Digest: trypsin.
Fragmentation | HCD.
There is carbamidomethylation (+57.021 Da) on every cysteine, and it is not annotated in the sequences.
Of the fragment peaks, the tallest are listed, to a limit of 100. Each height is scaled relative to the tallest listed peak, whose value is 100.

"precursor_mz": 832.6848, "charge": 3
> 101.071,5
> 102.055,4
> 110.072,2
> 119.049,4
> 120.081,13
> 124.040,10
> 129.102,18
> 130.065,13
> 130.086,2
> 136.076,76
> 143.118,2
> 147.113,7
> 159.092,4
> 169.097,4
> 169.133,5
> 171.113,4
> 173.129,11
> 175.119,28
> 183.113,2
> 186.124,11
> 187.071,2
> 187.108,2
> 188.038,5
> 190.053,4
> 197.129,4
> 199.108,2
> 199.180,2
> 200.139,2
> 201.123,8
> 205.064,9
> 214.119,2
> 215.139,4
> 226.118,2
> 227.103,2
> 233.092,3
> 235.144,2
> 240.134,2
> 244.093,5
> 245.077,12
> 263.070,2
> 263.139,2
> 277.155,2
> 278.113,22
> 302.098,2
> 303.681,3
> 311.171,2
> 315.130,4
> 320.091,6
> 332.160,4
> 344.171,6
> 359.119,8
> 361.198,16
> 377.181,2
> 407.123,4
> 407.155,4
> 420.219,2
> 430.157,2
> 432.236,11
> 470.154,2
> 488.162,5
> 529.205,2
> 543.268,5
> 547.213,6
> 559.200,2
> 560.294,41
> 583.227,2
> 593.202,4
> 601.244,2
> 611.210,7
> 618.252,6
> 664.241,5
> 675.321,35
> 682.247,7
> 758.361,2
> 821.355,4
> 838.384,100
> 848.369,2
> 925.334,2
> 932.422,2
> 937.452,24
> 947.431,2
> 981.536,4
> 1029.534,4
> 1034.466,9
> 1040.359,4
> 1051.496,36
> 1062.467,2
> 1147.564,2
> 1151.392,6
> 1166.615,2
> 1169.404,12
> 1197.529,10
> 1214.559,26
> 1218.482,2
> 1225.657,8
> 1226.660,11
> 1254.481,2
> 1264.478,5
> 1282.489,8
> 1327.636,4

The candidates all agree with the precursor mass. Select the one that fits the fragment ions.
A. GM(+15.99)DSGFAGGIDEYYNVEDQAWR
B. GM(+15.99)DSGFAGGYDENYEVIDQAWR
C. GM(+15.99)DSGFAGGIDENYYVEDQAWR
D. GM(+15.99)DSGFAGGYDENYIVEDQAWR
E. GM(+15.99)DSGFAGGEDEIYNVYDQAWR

Selected: E, GM(+15.99)DSGFAGGEDEIYNVYDQAWR. b and y ions that find a matching peak: 10 for A, 10 for B, 10 for C, 10 for D and 19 for E.

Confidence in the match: high
Marked peaks: 175.12: y1; 361.20: y2; 432.24: y3; 560.29: y4; 675.32: y5; 838.38: y6; 937.45: y7; 1051.50: y8; 1214.56: y9; 1327.64: y10; 205.06: b2; 320.09: b3; 407.12: b4; 611.21: b6; 682.25: b7; 925.33: b10; 1040.36: b11; 1169.40: b12; 1282.49: b13; 344.17: y2-NH3; 543.27: y4-NH3; 821.36: y6-NH3; 1034.47: y8-NH3; 1197.53: y9-NH3; 547.21: b6-CH4SO; 593.20: b6-H2O; 618.25: b7-CH4SO; 664.24: b7-H2O; 1151.39: b12-H2O; 1218.48: b13-CH4SO; 1264.48: b13-H2O; 186.12: internal NV-CO; 187.07: internal GE; 214.12: internal NV; 235.14: internal VY-CO; 244.09: internal DQ; 245.08: internal ED; 263.07: internal M(+15.99)D; 263.14: internal VY; 277.16: internal IY; 278.11: internal YN; 302.10: internal GED; 315.13: internal DQA; 359.12: internal GGED; 377.18: internal YNV; 407.16: internal YDQ; 101.07: immonium Q; 102.06: immonium E; 120.08: immonium F; 136.08: immonium Y; 159.09: immonium W